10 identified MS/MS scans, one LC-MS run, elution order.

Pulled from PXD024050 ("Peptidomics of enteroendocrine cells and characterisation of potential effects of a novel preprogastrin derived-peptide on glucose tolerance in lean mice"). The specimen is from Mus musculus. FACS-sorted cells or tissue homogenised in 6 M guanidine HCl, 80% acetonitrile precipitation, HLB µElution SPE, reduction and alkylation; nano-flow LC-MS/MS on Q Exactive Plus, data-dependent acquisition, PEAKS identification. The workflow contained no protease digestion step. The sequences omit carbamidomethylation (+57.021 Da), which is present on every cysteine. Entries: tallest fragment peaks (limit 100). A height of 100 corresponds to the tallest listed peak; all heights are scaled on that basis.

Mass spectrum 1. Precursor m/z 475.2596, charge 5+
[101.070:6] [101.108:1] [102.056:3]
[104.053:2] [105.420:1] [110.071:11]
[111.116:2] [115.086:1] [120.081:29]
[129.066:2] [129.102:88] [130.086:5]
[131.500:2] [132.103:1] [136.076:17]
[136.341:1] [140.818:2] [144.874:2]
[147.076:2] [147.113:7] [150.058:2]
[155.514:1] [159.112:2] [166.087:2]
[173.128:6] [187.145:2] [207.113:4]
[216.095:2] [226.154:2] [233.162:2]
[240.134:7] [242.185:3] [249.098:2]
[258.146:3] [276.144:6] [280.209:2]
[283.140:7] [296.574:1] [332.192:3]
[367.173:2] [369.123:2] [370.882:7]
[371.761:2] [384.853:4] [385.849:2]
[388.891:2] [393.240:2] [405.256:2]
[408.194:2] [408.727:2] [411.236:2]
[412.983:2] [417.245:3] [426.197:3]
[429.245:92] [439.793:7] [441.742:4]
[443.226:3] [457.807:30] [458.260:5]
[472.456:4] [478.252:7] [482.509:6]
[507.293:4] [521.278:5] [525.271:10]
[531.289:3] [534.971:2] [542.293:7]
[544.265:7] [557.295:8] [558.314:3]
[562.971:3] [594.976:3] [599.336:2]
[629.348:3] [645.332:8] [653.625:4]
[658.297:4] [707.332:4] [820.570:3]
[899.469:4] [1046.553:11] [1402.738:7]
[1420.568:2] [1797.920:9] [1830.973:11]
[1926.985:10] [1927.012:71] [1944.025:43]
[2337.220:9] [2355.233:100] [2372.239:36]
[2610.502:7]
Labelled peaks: 429.245 [y(4)]; 129.102 [y(1)-H2O]; 1927.012 [b(16)-NH3]; 1944.025 [b(16)]; 120.081 [immonium F]; 136.076 [immonium Y]; 110.071 [immonium H]; 1830.973 [y(15)]; 525.271 [b(5)-NH3]; 147.113 [y(1)]; 240.134 [b(2)-H2O]; 283.140 [PGQ internal]; 542.293 [b(5)]; 544.265 [y(5)]; 101.070 [immonium Q]; 130.086 [y(1)-NH3]; 707.332 [y(6)]; 102.056 [immonium E]; 443.226 [b(4)]; 258.146 [b(2)]; 332.192 [y(3)]; 426.197 [b(4)-NH3]; 411.236 [y(4)-H2O]; 101.108 [a(1)]
Potential peptides:
  KEQGVLKDFLKNHKYDPGQK, very likely
Modifications: none | Monoisotopic mass: 2371.2648 Da | Intensity explained: 52% | Bond coverage: 8 of 19 | Protein's organism: Mus musculus | Neutral mass: 2371.262 Da

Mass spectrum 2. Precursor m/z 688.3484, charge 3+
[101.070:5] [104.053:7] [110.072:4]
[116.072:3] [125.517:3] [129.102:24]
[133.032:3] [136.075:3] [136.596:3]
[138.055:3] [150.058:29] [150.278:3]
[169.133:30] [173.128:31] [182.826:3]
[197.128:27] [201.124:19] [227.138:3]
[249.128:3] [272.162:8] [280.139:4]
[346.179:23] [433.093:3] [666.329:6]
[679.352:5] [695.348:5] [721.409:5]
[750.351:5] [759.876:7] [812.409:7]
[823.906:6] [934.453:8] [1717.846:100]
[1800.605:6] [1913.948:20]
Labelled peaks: 1717.846 [b(16)]; 173.128 [a(2)]; 169.133 [PV-CO internal]; 150.058 [y(1)]; 197.128 [PV internal]; 346.179 [y(3)]; 1913.948 [b(18)]; 201.124 [b(2)]; 272.162 [b(3)]; 759.876 [b(14)(2+)]; 104.053 [immonium M]; 823.906 [b(15)(2+)]; 101.070 [immonium Q]; 695.348 [b(13)(2+)]; 110.072 [immonium H]; 249.128 [y(2)]
Potential peptides:
  SIAITHVHKEEGSEQAPVM, very likely
Modifications: none | Monoisotopic mass: 2062.0153 Da | Intensity explained: 77% | Bond coverage: 8 of 18 | Protein's organism: Mus musculus | Neutral mass: 2062.023 Da

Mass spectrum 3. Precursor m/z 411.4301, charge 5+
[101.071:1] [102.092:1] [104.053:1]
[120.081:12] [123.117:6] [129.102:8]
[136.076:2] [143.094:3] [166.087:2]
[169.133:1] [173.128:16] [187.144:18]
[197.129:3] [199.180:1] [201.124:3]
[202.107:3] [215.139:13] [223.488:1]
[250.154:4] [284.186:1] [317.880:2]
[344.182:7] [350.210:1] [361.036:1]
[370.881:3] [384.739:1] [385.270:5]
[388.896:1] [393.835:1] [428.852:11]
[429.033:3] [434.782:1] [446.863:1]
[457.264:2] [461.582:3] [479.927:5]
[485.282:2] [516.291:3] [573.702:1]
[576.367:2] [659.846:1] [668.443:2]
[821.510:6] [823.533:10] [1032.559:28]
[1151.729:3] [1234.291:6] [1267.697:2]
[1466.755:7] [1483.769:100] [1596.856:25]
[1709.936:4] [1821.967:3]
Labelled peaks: 1483.769 [y(13)]; 1596.856 [y(14)]; 187.144 [a(2)]; 215.139 [b(2)]; 120.081 [immonium F]; 344.182 [b(3)]; 1466.755 [y(13)-NH3]; 1709.936 [y(15)]; 197.129 [b(2)-H2O]; 1821.967 [y(16)-NH3]; 461.582 [y(12)(3+)]; 1267.697 [y(11)]; 166.087 [y(1)]; 457.264 [b(4)]; 101.071 [immonium Q]
Potential peptides:
  TIEIITDRQSGKKRGFGF, very likely
Modifications: none | Monoisotopic mass: 2052.1116 Da | Intensity explained: 57% | Bond coverage: 7 of 17 | Protein's organism: Mus musculus | Neutral mass: 2052.114 Da

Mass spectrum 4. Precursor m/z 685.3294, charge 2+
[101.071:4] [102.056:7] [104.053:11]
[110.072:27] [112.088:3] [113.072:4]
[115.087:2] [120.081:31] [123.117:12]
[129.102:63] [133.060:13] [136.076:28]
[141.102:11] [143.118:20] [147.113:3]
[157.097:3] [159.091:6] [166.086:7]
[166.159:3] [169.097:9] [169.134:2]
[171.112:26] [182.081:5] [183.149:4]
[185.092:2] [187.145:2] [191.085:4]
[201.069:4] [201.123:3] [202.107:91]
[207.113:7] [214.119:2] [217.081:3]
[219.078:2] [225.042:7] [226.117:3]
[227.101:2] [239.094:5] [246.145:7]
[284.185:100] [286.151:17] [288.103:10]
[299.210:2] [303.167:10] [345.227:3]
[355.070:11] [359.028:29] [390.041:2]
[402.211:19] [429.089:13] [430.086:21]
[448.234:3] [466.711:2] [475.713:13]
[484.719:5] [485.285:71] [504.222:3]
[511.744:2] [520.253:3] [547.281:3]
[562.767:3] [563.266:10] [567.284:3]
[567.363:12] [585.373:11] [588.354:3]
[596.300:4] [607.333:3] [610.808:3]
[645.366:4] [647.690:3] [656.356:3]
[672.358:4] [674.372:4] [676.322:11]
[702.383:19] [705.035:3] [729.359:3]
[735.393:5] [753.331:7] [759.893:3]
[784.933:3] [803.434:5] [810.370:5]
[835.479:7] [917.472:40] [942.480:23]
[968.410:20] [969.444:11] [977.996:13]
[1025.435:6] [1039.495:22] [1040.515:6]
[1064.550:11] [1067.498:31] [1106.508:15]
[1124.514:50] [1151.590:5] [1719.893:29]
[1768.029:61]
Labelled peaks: 917.472 [y(11)]; 120.081 [immonium F]; 171.112 [y(2)-H2O]; 702.383 [y(8)]; 104.053 [immonium M]; 1064.550 [y(12)]; 676.322 [prec-H2O(2+)]; 288.103 [b(3)-H2O]; 1025.435 [b(12)]; 1151.590 [y(13)]; 803.434 [y(9)]; 645.366 [y(7)]; 191.085 [a(2)]; 201.069 [b(2)-H2O]; 567.284 [y(13)-H2O(2+)]; 345.227 [y(3)]; 112.088 [immonium R-NH3]; 588.354 [y(6)]; 610.808 [y(14)-H2O(2+)]; 219.078 [b(2)]
Potential peptides:
  MSSFGGTGGGSVRIG, very likely
Modifications: none | Monoisotopic mass: 1368.6456 Da | Intensity explained: 16% | Bond coverage: 8 of 14 | Protein's organism: Mus musculus | Neutral mass: 1368.644 Da

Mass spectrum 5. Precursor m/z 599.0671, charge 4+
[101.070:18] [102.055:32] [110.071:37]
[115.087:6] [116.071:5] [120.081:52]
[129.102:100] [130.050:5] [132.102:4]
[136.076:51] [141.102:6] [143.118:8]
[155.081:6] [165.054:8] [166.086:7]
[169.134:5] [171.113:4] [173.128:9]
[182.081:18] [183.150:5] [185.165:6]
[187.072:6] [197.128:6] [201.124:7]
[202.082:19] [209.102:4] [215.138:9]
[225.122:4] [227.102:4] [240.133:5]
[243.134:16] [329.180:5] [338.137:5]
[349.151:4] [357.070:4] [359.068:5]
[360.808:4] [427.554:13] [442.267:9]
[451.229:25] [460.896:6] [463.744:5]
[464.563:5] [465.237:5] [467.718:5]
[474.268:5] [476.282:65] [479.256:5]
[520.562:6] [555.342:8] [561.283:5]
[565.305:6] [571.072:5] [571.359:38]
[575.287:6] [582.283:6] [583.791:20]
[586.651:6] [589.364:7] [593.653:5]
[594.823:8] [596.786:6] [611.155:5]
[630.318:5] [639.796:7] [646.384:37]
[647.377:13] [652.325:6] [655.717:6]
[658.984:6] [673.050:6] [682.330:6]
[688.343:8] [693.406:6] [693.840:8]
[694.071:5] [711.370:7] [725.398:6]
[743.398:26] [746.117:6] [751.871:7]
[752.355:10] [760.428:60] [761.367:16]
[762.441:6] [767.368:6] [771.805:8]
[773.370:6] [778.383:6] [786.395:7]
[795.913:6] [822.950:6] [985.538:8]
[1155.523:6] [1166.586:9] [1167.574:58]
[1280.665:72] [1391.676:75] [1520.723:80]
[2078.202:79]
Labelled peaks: 1520.723 [b(15)]; 1391.676 [b(14)]; 476.282 [y(4)]; 760.428 [y(7)]; 571.359 [y(5)-H2O]; 110.071 [immonium H]; 646.384 [y(6)]; 102.055 [immonium E]; 743.398 [y(7)-NH3]; 451.229 [b(4)]; 583.791 [b(12)(2+)]; 101.070 [immonium Q]; 243.134 [b(2)]; 752.355 [b(15)-NH3(2+)]; 1166.586 [b(12)]; 215.138 [a(2)]; 985.538 [y(9)-NH3]; 751.871 [b(15)-H2O(2+)]; 589.364 [y(5)]; 201.124 [y(2)-H2O]; 767.368 [b(8)]; 575.287 [b(12)-NH3(2+)]; 582.283 [PQELN internal]; 464.563 [b(14)(3+)]; 132.102 [y(1)]; 225.122 [b(2)-H2O]
Potential peptides:
  IEAHGTGTKVGDPQELNGITRSL, near certain
Modifications: none | Monoisotopic mass: 2392.2347 Da | Intensity explained: 42% | Bond coverage: 11 of 22 | Protein's organism: Mus musculus | Neutral mass: 2392.239 Da

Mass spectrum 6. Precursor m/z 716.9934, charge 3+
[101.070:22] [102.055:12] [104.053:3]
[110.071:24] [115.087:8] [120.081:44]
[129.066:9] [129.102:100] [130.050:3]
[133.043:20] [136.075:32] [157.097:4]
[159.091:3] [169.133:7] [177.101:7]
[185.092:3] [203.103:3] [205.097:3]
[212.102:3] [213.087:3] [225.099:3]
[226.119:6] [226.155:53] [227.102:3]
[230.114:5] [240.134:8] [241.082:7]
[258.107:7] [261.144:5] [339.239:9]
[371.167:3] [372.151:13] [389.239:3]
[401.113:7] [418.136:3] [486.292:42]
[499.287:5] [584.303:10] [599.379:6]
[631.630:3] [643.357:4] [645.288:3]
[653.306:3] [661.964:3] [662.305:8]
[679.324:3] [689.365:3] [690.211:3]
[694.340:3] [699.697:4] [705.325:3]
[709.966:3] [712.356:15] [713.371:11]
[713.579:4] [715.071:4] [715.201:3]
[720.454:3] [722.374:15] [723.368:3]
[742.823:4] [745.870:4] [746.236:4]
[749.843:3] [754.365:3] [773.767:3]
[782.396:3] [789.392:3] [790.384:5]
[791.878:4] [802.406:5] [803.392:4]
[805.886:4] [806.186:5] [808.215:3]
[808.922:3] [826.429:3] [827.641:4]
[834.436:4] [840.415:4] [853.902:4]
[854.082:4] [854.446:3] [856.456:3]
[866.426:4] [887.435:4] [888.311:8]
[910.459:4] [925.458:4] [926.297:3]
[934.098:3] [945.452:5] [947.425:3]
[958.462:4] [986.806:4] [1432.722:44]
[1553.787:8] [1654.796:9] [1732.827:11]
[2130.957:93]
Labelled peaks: 486.292 [y(4)]; 101.070 [a(1)]; 133.043 [immonium C(cam)]; 722.374 [y(13)(2+)]; 102.055 [immonium E]; 713.371 [y(13)-H2O(2+)]; 1553.787 [y(14)-H2O]; 888.311 [b(7)-H2O]; 241.082 [b(2)-NH3]; 401.113 [b(3)-NH3]; 258.107 [b(2)]; 599.379 [y(5)]; 261.144 [y(2)]; 230.114 [a(2)]; 866.426 [y(15)(2+)]; 130.050 [y(1)-H2O]; 389.239 [y(3)]; 418.136 [b(3)]
Potential peptides:
  QECCQAEDKGACLLPKIE, very likely
Modifications: only the fixed ones | Monoisotopic mass: 2147.9650 Da | Intensity explained: 21% | Bond coverage: 7 of 17 | Protein's organism: Bos taurus | Neutral mass: 2147.958 Da

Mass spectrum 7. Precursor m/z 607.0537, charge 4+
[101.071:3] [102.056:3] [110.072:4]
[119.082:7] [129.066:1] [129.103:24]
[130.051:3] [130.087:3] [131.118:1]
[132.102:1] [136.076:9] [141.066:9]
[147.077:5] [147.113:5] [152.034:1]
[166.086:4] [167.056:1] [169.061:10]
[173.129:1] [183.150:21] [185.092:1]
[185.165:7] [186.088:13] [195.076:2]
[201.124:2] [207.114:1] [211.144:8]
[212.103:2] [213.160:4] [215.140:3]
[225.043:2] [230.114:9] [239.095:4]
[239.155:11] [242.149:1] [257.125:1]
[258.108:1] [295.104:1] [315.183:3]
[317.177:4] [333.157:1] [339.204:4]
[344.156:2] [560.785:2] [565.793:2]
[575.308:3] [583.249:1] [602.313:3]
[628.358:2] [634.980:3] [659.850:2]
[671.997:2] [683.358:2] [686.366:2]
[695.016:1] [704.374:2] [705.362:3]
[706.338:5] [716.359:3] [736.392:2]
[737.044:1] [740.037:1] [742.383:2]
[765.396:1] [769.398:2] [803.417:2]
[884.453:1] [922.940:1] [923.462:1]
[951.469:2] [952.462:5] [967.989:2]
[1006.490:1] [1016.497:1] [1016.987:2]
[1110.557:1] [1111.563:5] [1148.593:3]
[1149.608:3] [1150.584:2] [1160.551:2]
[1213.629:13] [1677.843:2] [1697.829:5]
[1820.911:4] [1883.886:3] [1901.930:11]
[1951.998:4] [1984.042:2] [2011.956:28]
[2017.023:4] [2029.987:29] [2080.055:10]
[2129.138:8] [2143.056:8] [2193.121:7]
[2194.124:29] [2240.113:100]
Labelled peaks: 2240.113 [y(18)]; 2029.987 [y(16)]; 2011.956 [y(16)-H2O]; 129.103 [y(1)-H2O]; 183.150 [PI-CO internal]; 186.088 [b(2)]; 1901.930 [y(15)]; 169.061 [b(2)-NH3]; 136.076 [immonium Y]; 2143.056 [y(17)]; 211.144 [PI internal]; 1111.563 [y(18)-H2O(2+)]; 706.338 [y(10)(2+)]; 1697.829 [y(13)]; 147.113 [y(1)]; 339.204 [PIQ internal]; 101.071 [immonium Q]; 315.183 [KW internal]; 130.087 [y(1)-NH3]; 102.056 [immonium E]; 1883.886 [y(15)-H2O]; 704.374 [y(5)]; 686.366 [y(5)-H2O]; 212.103 [NP internal]; 951.469 [y(15)(2+)]; 560.785 [y(18)(4+)]; 242.149 [IQ internal]; 1006.490 [y(16)-H2O(2+)]; 1110.557 [y(8)]; 333.157 [QGF internal]; 922.940 [y(14)(2+)]
Potential peptides:
  ANPIQGFSAKWDYDKNEWKK, near certain
Modifications: none | Monoisotopic mass: 2424.1862 Da | Intensity explained: 57% | Bond coverage: 10 of 19 | Protein's organism: Mus musculus | Neutral mass: 2424.186 Da

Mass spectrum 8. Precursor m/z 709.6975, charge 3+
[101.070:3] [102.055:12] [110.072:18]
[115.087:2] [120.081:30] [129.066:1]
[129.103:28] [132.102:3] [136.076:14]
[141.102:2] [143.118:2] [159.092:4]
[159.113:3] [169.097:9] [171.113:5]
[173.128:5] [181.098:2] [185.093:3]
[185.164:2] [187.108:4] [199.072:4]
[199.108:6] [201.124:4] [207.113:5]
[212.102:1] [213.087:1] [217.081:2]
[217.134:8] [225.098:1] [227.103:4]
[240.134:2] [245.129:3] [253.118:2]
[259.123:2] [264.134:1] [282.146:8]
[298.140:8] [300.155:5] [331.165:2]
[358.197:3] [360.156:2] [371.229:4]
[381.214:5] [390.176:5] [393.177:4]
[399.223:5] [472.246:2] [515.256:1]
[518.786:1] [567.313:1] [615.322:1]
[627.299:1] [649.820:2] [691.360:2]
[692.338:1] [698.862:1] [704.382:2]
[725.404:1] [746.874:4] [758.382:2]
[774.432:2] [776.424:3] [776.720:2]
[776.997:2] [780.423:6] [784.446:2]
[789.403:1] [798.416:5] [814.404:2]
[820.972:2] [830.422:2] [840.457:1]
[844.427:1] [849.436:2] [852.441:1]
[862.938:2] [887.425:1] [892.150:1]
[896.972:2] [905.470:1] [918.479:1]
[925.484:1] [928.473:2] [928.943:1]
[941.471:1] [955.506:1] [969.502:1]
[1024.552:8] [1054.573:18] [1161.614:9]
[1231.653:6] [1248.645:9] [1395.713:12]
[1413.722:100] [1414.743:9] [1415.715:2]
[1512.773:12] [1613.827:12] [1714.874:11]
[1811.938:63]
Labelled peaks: 1413.722 [y(13)]; 1811.938 [y(17)]; 120.081 [immonium F]; 110.072 [immonium H]; 1054.573 [y(10)]; 102.055 [immonium E]; 1512.773 [y(14)]; 1613.827 [y(15)]; 1395.713 [y(13)-H2O]; 1714.874 [y(16)]; 169.097 [b(2)-H2O]; 282.146 [PTT-H2O internal]; 298.140 [b(3)-H2O]; 199.108 [PT internal]; 399.223 [PTTV internal]; 173.128 [TV-CO internal]; 390.176 [y(3)]; 300.155 [PTT internal]; 798.416 [y(15)-H2O(2+)]; 171.113 [PT-CO internal]; 187.108 [b(2)]; 201.124 [TV internal]; 227.103 [EP internal]; 199.072 [SE-H2O internal]; 159.113 [a(2)]; 245.129 [y(4)(2+)]; 181.098 [PT-H2O internal]; 360.156 [PFD internal]; 253.118 [y(2)]; 849.436 [y(16)-NH3(2+)]; 217.081 [SE internal]; 955.506 [y(9)]; 698.862 [y(13)-NH3(2+)]; 615.322 [PFDVR internal]; 225.098 [HS internal]; 212.102 [PGG internal]; 518.786 [y(10)-H2O(2+)]
Potential peptides:
  VSEPTTVPFDVRPGGVVHSF, near certain
Modifications: none | Monoisotopic mass: 2126.0797 Da | Intensity explained: 65% | Bond coverage: 11 of 19 | Protein's organism: Mus musculus | Neutral mass: 2126.071 Da

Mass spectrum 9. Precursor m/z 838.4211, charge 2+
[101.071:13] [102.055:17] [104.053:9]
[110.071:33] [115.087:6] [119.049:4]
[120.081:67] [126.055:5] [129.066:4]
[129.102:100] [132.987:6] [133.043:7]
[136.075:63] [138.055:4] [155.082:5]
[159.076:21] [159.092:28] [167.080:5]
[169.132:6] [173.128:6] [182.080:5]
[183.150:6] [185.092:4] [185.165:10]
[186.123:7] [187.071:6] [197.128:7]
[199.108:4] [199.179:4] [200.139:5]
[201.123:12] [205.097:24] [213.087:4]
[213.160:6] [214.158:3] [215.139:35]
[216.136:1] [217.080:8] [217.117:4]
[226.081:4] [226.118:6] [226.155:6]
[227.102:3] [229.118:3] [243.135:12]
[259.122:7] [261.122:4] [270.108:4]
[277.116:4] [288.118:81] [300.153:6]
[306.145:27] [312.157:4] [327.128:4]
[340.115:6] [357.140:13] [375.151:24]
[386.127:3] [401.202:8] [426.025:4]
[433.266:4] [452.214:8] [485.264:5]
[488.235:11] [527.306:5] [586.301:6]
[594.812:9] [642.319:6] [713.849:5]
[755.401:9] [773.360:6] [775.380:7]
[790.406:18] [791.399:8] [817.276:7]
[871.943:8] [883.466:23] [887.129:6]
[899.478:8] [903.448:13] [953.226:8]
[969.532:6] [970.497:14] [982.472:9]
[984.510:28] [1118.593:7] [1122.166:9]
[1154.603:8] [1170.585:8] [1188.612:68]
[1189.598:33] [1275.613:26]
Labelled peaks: 288.118 [b(3)]; 1188.612 [y(11)]; 159.092 [immonium W]; 306.145 [y(2)]; 205.097 [y(1)]; 159.076 [b(2)]; 790.406 [y(7)]; 102.055 [immonium E]; 488.235 [b(5)]; 594.812 [y(11)(2+)]; 104.053 [immonium M]; 1170.585 [y(11)-H2O]; 401.202 [b(4)]; 586.301 [y(11)-NH3(2+)]; 642.319 [b(7)]; 773.360 [b(8)]; 270.108 [b(3)-H2O]
Potential peptides:
  TGEISPGMIKDLGATW, near certain
Modifications: none | Monoisotopic mass: 1674.8287 Da | Intensity explained: 30% | Bond coverage: 9 of 15 | Protein's organism: Mus musculus | Neutral mass: 1674.828 Da

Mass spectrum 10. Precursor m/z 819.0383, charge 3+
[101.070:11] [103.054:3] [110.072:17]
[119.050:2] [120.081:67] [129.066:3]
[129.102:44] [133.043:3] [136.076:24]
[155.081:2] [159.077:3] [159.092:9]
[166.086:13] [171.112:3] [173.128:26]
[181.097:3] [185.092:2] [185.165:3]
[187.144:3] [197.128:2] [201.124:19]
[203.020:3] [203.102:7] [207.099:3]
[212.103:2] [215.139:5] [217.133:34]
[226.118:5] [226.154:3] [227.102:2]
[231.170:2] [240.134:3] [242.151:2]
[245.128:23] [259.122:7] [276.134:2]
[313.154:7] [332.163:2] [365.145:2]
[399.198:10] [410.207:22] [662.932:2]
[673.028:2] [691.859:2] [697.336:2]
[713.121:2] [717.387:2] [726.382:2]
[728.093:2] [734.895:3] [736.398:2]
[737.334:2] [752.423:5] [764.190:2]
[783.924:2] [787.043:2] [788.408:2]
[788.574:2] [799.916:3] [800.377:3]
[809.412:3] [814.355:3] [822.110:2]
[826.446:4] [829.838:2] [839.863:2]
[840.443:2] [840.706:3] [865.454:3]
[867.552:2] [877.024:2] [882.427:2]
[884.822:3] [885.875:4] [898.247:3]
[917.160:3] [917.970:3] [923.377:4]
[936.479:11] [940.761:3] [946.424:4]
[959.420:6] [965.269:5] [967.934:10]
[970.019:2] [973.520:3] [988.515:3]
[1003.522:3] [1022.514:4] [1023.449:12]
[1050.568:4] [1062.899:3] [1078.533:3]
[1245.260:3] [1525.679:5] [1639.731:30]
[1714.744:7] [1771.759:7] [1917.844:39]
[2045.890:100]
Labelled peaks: 2045.890 [b(18)]; 120.081 [immonium F]; 1917.844 [b(17)]; 217.133 [PF-CO internal]; 1639.731 [b(15)]; 173.128 [a(2)]; 136.076 [immonium Y]; 245.128 [PF internal]; 410.207 [y(3)]; 201.124 [b(2)]; 110.072 [immonium H]; 166.086 [y(1)]; 1023.449 [b(18)(2+)]; 101.070 [immonium Q]; 313.154 [y(2)]; 959.420 [b(17)(2+)]; 1525.679 [b(14)]; 226.118 [QP internal]; 885.875 [b(16)(2+)]; 185.092 [SP internal]; 155.081 [GP internal]; 332.163 [b(3)]; 276.134 [FQ internal]
Potential peptides:
  SLMSPSHYGPPSFHNMFQPFF, very likely
Modifications: none | Monoisotopic mass: 2454.0925 Da | Intensity explained: 61% | Bond coverage: 9 of 20 | Protein's organism: Mus musculus | Neutral mass: 2454.093 Da